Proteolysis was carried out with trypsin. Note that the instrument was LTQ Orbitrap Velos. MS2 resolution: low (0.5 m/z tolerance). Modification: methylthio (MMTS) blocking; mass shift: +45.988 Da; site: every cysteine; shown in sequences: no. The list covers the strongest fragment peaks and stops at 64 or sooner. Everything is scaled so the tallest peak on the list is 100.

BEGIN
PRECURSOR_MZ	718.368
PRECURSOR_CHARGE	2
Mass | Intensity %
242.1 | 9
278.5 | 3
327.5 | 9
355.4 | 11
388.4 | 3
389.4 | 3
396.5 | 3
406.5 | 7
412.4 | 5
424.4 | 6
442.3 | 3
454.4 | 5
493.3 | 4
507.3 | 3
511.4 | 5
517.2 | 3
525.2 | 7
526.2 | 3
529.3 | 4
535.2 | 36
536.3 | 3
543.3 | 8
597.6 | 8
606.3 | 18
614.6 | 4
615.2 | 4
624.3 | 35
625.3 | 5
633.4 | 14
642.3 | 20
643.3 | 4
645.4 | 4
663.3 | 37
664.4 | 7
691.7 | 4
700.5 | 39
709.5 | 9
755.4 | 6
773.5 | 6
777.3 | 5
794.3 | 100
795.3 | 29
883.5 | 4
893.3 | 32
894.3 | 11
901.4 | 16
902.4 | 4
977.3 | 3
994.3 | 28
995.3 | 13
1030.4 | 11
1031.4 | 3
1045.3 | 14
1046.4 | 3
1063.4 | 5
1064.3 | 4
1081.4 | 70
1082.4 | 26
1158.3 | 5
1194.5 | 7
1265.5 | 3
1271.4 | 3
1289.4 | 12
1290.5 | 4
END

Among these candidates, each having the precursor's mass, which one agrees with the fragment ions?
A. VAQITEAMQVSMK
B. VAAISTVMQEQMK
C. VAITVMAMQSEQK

The answer is B. Series b and y, matched ions: 8 for A, 22 for B and 5 for C.

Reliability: confident, 99%
Annotation: b3 242.1, b5 442.3, y4-H2O 517.2, b6-H2O 525.2, b6-H2O iso1 526.2, y4 535.2, y4 iso1 536.3, b6 543.3, y10++ 597.6, b7-H2O or y11-H2O++ 624.3, y11++ 633.4, b7 642.3, b7 iso1 643.3, y5 663.3, y5 iso1 664.4, prec-H2O++ 709.5, b8-H2O 755.4, y6-NH3 777.3, y6 794.3, y6 iso1 795.3, b9-H2O 883.5, y7 893.3, y7 iso1 894.3, b9 901.4, b9 iso1 902.4, y8-NH3 977.3, y8 994.3, y8 iso1 995.3, b10 1030.4, b10 iso1 1031.4, y9-H2O 1063.4, y9-H2O iso1 1064.3, y9 1081.4, y9 iso1 1082.4, y10 1194.5, y11 1265.5, b12 1289.4, b12 iso1 1290.5